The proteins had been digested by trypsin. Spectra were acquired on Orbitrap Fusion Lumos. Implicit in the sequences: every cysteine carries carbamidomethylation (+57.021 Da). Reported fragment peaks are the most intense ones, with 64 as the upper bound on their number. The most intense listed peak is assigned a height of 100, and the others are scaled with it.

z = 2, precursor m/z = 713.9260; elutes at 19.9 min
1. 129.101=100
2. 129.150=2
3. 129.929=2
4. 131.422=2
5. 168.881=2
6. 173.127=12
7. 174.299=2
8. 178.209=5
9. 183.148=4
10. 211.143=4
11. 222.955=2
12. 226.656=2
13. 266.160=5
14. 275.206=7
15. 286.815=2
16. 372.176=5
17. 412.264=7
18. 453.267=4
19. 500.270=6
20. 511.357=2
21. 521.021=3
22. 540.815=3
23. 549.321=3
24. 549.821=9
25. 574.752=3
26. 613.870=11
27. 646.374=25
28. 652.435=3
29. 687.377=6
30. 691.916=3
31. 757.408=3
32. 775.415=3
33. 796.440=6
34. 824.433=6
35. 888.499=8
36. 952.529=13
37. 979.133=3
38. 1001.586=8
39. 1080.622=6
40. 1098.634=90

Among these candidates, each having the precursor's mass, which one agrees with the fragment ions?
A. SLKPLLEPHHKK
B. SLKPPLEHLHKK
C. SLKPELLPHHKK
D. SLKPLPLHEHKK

The answer is A. Match counts for b and y ions: 11 for A, 6 for B, 8 for C and 7 for D.

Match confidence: 99%
Peak labels: y2 at 275.206, y3 at 412.264, y4 at 549.321, y5 at 646.374, y6 at 775.415, y7 at 888.499, y8 at 1001.586, y9 at 1098.634, y9++ at 549.821, y10++ at 613.870, b6 at 652.435, y1-H2O at 129.101, y6-H2O at 757.408, y9-H2O at 1080.622, y9-H2O++ at 540.815, a2 at 173.127, internal PL-CO at 183.148, internal PL at 211.143, internal HK at 266.160, internal PHH at 372.176, internal PLLE at 453.267, internal PHHK at 500.270, internal PLLEPH at 687.377